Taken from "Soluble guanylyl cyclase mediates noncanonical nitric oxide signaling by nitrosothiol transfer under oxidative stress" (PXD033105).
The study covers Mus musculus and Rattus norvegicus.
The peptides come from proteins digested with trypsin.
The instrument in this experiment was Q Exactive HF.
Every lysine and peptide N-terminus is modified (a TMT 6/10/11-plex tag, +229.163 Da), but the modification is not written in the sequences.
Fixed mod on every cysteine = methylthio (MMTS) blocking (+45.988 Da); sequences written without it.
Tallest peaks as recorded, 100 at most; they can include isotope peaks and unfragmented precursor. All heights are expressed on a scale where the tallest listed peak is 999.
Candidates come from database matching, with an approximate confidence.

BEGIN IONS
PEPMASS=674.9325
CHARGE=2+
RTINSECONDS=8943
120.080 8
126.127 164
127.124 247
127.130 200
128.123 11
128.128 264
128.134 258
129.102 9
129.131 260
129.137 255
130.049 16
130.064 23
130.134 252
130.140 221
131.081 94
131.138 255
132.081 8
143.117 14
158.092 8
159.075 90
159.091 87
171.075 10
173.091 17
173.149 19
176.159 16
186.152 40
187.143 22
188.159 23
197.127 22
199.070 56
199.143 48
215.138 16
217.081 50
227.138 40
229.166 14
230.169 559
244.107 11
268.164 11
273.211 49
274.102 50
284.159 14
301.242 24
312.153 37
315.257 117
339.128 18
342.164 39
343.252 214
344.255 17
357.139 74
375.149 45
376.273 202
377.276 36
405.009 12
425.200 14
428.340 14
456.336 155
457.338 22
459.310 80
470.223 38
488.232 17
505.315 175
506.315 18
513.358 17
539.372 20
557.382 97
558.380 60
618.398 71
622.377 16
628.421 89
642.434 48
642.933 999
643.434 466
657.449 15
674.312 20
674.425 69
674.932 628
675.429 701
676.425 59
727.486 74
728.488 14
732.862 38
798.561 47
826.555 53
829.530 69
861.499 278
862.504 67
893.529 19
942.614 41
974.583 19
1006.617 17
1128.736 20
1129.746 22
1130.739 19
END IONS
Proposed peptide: LITAVVM[Oxidation]K
Chance of being right: 99%
Runners-up: n/a
Molecular formula: C56[13C]8H115N11[15N]2O15S | Precursor mass error: -4.5 ppm | Share of listed intensity explained: 77% | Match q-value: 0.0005 | Order not fixed by the main ion series: none
Annotated peaks: [(642.933, "parent-CH4SO 2+"), (675.429, "parent 2+ isotope"), (674.932, "parent 2+"), (230.169, "whole tag"), (643.434, "parent-CH4SO 2+ isotope"), (128.128, "reporter ion"), (129.131, "reporter ion"), (128.134, "reporter ion"), (129.137, "reporter ion"), (131.138, "reporter ion"), (130.134, "reporter ion"), (127.124, "reporter ion"), (130.140, "reporter ion"), (343.252, "b1"), (376.273, "y1"), (127.130, "reporter ion"), (126.127, "reporter ion"), (456.336, "b2"), (315.257, "a1"), (557.382, "b3"), (628.421, "b4"), (459.310, "y2-CH4SO"), (727.486, "b5"), (829.530, "y6-CH4SO"), (558.380, "y3-CH4SO"), (826.555, "b6"), (798.561, "a6"), (942.614, "y7-CH4SO"), (377.276, "y1 isotope"), (457.338, "b2 isotope"), (539.372, "b3-H2O"), (893.529, "y6"), (344.255, "b1 isotope"), (1006.617, "y7"), (622.377, "y3"), (657.449, "y4-CH4SO"), (728.488, "b5 isotope"), (428.340, "a2"), (128.123, "reporter ion")]